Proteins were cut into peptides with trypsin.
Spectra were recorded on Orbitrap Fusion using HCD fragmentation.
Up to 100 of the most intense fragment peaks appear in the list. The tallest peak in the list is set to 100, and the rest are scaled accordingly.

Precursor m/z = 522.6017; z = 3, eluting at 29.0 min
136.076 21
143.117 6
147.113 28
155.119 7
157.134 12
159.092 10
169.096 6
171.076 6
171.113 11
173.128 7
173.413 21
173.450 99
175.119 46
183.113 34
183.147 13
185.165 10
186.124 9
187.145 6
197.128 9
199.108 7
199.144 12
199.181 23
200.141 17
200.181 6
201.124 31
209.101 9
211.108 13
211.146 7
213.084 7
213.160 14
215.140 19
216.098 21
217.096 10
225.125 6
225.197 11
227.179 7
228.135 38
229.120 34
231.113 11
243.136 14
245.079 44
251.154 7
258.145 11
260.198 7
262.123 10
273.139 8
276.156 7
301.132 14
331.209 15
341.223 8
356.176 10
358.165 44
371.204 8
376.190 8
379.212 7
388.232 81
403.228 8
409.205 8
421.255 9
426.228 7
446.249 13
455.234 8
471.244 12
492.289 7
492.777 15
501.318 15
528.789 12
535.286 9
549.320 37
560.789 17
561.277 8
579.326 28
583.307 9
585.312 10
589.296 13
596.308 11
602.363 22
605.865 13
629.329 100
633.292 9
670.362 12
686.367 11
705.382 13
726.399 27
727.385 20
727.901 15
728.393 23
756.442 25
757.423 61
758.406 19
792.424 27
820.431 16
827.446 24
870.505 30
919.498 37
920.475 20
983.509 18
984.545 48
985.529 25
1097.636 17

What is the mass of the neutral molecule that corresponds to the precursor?
It comes to 1564.783 Da, via (m/z − 1.00728) × 3.

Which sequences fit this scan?
LNFAHYAM(ox)TLGGVR [confident]

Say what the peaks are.
| m/z | ion |
|---|---|
| 136.08 | Y immonium |
| 175.12 | y1 |
| 200.14 | a2 |
| 211.11 | b2-17 |
| 228.14 | b2 |
| 331.21 | y3 |
| 371.20 | y4-17 |
| 388.23 | y4 |
| 409.21 | b7(2+) |
| 501.32 | y5 |
| 528.79 | y10-64(2+) |
| 560.79 | y10(2+) |
| 583.31 | b5 |
| 596.31 | y11(2+) |
| 602.36 | y6 |
| 756.44 | y8-64 |
| 820.43 | y8 |
| 919.50 | y9-64 |
| 983.51 | y9 |

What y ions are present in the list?
y1, y3, y4, y5, y6, y8, y9, y10 and y11.

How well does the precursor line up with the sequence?
+0.8 ppm, based on a calculated m/z of 522.6013.